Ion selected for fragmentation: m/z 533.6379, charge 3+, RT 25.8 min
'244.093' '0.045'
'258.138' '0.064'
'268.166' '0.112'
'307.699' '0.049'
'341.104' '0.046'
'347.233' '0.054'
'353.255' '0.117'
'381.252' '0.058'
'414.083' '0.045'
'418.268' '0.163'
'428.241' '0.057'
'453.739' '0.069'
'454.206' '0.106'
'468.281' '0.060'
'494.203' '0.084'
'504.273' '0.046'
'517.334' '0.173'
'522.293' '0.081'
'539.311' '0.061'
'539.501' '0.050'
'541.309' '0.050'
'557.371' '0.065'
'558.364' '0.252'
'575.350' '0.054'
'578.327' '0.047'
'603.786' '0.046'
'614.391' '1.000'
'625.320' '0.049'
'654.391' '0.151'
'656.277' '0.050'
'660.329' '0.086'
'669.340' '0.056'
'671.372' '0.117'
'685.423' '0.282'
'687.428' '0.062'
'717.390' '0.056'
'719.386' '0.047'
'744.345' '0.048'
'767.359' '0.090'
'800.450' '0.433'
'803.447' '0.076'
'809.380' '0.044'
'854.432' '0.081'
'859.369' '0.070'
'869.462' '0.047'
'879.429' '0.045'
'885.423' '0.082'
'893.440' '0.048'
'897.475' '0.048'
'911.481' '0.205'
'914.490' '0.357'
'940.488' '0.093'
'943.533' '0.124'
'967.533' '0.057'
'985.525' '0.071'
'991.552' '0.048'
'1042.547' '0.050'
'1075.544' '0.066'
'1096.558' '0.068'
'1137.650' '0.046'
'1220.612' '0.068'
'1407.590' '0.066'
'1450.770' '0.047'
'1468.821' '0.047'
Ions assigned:
* 244.09 = QD internal
* 268.17 = APV internal
* 307.70 = y6^2
* 347.23 = y3
* 381.25 = PVAI internal
* 418.27 = y4
* 468.28 = PVAIS internal
* 517.33 = y5
* 557.37 = b5
* 578.33 = y11^2
* 614.39 = y6
* 654.39 = b6-NH3
* 685.42 = y7
* 800.45 = y8
* 897.48 = b8-NH3
* 911.48 = y9-NH3
* 914.49 = b8
* 967.53 = b9-H2O
* 985.53 = b9
* 1042.55 = y10
* 1468.82 = y14-NH3
Matches:
- IKTTLNQDAPVAISK (very strong)
Chemical formula: C70H123N19O23 | Monoisotopic mass: 1597.9039 Da | Bond coverage: 8 of 14 | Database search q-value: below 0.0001 | Taxon: Flavobacterium johnsoniae | Residues whose order the peaks leave open: I1-T4, N6-Q7, I13-K15

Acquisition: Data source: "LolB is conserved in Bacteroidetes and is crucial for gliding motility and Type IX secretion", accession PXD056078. The sample derives from Flavobacterium johnsoniae. The digest was prepared with trypsin. Source instrument: timsTOF Pro.